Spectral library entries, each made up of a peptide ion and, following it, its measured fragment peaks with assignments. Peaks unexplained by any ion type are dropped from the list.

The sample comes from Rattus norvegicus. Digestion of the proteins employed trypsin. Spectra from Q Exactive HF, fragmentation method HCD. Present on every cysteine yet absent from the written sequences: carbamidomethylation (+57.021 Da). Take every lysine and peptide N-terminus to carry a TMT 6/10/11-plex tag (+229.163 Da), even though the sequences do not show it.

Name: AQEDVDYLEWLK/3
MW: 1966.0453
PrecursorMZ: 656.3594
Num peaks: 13
102.055 10 imm(E)
136.076 81 imm(Y)
159.092 45 imm(W)
230.171 35 tag ion
376.276 100 y1
411.261 32 b2-H2O
489.361 62 y2
673.339 20 b4
675.439 34 y3
804.482 20 y4
887.433 66 b6
1050.498 35 b7
1292.629 15 b9
Certainty: 99%

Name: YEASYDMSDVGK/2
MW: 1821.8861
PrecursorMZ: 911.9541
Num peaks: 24
230.171 89 tag ion
365.238 14 a1
376.276 28 y1
393.234 35 b1
433.299 52 y2
522.277 56 b2
532.366 100 y3
593.314 30 b3
647.393 14 y4
680.347 26 b4
734.425 20 y5
843.413 14 b5
865.466 63 y6
902.950 27 prec-H2O²⁺
903.448 39 prec-H2O²⁺ iso1
958.438 69 b6
980.498 21 y7
1089.486 13 b7
1143.559 13 y8
1230.588 17 y9
1291.537 53 b9
1301.630 22 y10
1390.610 12 b10
1430.665 20 y11
Certainty: 99%